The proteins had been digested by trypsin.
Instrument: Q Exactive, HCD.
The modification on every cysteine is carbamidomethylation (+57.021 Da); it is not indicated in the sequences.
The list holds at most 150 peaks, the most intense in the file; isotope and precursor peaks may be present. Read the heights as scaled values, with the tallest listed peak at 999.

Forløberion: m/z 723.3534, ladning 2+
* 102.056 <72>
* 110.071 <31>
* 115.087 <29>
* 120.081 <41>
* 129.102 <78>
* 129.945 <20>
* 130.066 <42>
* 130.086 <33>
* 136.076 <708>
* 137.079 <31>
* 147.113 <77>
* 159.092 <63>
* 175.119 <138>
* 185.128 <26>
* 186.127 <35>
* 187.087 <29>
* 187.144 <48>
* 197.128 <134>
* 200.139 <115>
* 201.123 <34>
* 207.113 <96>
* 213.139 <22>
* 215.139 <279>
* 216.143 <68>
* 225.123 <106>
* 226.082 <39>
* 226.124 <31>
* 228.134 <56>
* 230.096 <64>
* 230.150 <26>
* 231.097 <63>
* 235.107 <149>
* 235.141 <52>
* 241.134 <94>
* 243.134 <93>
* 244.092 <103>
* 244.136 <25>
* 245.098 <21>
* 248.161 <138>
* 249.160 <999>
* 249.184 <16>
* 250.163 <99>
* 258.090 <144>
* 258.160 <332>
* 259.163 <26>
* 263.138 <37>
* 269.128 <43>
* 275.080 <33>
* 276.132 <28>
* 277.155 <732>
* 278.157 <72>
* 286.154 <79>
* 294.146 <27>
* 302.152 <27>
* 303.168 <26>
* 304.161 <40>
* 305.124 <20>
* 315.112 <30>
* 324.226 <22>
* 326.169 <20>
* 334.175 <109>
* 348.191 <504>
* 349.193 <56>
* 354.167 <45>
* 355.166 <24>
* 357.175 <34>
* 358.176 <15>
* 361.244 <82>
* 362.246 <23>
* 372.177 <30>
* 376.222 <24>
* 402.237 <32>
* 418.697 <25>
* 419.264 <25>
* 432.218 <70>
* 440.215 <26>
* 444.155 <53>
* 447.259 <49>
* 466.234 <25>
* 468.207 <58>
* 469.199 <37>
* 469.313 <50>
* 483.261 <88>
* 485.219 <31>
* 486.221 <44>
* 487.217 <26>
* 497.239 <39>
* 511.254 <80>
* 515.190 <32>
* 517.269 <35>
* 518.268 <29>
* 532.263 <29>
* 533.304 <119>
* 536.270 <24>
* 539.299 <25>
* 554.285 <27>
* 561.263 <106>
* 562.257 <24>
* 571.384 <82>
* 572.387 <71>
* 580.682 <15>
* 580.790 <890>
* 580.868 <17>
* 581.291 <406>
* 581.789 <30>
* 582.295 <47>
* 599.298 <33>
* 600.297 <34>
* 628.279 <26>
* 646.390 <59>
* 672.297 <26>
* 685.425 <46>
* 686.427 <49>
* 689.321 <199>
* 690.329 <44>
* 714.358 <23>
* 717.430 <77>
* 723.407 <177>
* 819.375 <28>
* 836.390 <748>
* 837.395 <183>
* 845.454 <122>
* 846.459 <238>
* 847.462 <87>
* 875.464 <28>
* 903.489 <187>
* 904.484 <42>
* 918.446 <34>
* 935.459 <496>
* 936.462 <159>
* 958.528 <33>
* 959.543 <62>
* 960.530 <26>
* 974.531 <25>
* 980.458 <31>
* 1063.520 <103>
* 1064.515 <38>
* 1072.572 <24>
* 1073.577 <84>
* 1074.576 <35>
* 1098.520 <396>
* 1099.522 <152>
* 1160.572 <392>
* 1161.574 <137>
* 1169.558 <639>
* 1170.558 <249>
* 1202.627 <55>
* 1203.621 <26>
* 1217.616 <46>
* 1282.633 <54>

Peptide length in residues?
Length: 11 residues.

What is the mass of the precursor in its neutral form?
1444.692 Da; that is (m/z − 1.00728) times 2.

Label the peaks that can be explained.
y1+ 175.12, y2+ 304.16, y3+ 432.22, y4+ 561.26, y5+ 689.32, y6+ 836.39, y6++ 418.70, y7+ 935.46, y8+ 1098.52, y9+ 1169.56, y10+ 1282.63, b2+ 277.16, b3+ 348.19, b4+ 511.25, y2-H2O+ 286.15, y5-NH3+ 672.30, a2+ 249.16, a4+ 483.26, internal LA 185.13, internal AY-CO 207.11, internal AY 235.11, internal YV 263.14, internal FQ 276.13, internal AYV 334.18, internal LAYV 447.26, imm(E) 102.06, imm(F) 120.08, imm(Y) 136.08, imm(Y) 13C 137.08, a2+ 13C 250.16, b2+ 13C 278.16, b3+ 13C 349.19, y5+ 13C 690.33, y6+ 13C 837.40, y7+ 13C 936.46, y8+ 13C 1099.52, y9+ 13C 1170.56

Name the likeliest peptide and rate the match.
YLAYVFQEQER
Confidence: confident
Other candidates: n/a
Another precursor seems to contribute: ELENICNPIITK/2 at m/z 722.38, with y1+ 147.11, b2+ 243.13, y2+ 248.16, y3+ 361.24, b3+ 372.18, b4+ 486.22, y5+ 571.38, y6+ 685.43, y7+ 845.45